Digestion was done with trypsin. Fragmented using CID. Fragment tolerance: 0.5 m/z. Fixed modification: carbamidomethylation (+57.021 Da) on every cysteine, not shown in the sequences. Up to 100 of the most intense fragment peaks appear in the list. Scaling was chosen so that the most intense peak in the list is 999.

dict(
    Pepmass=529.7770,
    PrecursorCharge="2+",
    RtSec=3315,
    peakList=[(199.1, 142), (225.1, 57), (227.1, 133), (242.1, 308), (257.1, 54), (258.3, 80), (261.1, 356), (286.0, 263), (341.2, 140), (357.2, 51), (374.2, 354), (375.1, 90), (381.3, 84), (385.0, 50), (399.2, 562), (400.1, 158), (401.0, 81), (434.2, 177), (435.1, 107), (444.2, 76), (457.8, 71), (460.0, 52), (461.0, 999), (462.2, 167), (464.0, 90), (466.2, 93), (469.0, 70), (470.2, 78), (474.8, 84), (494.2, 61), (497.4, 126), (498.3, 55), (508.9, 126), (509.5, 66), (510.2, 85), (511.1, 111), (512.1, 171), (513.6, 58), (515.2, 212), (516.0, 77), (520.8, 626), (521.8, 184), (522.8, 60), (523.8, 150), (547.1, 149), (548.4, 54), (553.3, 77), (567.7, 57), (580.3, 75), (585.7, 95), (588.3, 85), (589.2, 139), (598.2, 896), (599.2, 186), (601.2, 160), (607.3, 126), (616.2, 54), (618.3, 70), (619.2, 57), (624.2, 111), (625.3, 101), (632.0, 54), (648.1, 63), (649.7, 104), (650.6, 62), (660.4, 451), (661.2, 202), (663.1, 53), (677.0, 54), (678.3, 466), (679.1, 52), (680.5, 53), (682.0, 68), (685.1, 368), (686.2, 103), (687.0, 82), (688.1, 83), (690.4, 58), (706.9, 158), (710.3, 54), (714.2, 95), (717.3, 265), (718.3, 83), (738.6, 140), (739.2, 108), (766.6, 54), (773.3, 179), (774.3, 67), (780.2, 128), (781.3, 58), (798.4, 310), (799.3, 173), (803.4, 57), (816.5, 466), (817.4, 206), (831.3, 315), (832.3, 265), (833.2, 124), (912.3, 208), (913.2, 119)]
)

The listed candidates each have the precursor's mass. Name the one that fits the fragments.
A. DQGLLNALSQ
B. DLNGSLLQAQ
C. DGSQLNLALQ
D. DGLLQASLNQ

D, which is DGLLQASLNQ. The counts of b and y ions that match are 1 for A, 2 for B, 3 for C and 11 for D.

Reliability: 99%
Ion assignments:
461.0,y4
598.2,b6
520.8,p-H2O²⁺
399.2,b4
660.4,y6
685.1,b7
261.1,y2
374.2,y3
798.4,b8
286.0,b3
515.2,y5-NH3
912.3,b9
661.2,y6+i
599.2,b6+i
773.3,y7
799.3,b8+i
462.2,y4+i
400.1,b4+i
913.2,b9+i
686.2,b7+i
375.1,y3+i
510.2,b5-NH3
516.0,y5-NH3+i
444.2,y4-NH3
580.3,b6-H2O
774.3,y7+i
357.2,y3-NH3